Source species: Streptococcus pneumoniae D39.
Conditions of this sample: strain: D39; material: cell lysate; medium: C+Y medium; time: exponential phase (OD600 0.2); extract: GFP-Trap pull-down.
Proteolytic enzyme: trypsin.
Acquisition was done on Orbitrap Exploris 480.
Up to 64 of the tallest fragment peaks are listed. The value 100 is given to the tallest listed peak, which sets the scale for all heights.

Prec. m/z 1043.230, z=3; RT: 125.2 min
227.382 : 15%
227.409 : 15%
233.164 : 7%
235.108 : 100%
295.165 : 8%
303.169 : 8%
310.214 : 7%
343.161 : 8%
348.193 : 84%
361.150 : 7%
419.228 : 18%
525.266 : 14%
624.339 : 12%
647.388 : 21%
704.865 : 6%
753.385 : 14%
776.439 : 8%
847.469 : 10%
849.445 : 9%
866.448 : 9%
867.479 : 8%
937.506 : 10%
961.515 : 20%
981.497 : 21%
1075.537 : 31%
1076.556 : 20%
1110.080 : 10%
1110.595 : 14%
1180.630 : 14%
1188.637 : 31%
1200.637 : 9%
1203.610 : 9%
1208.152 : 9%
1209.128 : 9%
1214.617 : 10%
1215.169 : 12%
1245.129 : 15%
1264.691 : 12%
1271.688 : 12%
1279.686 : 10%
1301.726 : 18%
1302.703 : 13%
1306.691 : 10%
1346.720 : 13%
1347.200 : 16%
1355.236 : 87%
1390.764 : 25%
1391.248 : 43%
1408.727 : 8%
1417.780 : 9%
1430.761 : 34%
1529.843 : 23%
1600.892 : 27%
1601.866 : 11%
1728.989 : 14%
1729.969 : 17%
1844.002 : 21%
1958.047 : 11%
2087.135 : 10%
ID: SFIAPALNEVEIDKAVEILNNAERPVIY, probability 0.99
Formula: C142H227N35O44; Explained intensity: 63%; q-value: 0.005; Precursor neutral mass: 3126.668 Da; Termini: one end was not made by the enzyme; Residues whose order the peaks leave open: S1-F2, A6-L7, N8-I12, R24-V26, I27-Y28
Peak labels: 235.108 is b2 | 295.165 is y2 | 310.214 is int(PVI) | 343.161 is int(NEV) | 348.193 is b3 | 419.228 is b4 | 525.266 is int(PALNE) | 624.339 is int(PALNEV) | 647.388 is y5 | 776.439 is y6 | 847.469 is y7 | 849.445 is b16 2+ | 961.515 is y8 | 1075.537 is y9 | 1188.637 is y10 | 1214.617 is y21 2+ | 1301.726 is y11 | 1306.691 is y23 2+ | 1346.720 is y24-NH3 2+ | 1355.236 is y24 2+ | 1390.764 is y25 2+ | 1408.727 is b26-NH3 2+ | 1430.761 is y12 | 1529.843 is y13 | 1600.892 is y14 | 1728.989 is y15 | 1844.002 is y16